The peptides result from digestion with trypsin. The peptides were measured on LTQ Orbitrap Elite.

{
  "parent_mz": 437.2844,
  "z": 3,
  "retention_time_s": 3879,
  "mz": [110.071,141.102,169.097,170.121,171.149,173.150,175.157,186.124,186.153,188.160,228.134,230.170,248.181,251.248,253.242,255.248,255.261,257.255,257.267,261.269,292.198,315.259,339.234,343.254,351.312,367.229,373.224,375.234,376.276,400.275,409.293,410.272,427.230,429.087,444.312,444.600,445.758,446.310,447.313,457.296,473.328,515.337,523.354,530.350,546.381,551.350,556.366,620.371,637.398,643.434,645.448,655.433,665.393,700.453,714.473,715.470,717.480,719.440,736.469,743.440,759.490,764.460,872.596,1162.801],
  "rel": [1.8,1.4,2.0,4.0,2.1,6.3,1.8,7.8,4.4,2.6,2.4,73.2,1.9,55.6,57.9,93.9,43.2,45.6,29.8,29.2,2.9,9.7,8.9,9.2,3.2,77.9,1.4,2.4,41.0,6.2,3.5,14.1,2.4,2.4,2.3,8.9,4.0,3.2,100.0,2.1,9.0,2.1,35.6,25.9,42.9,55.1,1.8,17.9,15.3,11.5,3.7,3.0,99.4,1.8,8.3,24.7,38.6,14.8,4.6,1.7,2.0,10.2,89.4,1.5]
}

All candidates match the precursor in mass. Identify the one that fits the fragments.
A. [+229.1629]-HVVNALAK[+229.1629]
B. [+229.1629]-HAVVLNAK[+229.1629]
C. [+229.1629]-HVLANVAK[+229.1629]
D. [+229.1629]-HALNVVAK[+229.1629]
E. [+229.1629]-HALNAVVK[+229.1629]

Answer: D ([+229.1629]-HALNVVAK[+229.1629]). Compare the matched b and y ions: 3 for A, 3 for B, 5 for C, 9 for D and 6 for E.

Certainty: 99%
Explained peaks:
110.071  H immonium
230.170  tag ion
339.234  a_1
367.229  b_1
376.276  y_1
410.272  a_2
447.313  y_2
523.354  a_3
546.381  y_3
551.350  b_3
637.398  a_4
645.448  y_4
665.393  b_4
736.469  a_5
759.490  y_5
764.460  b_5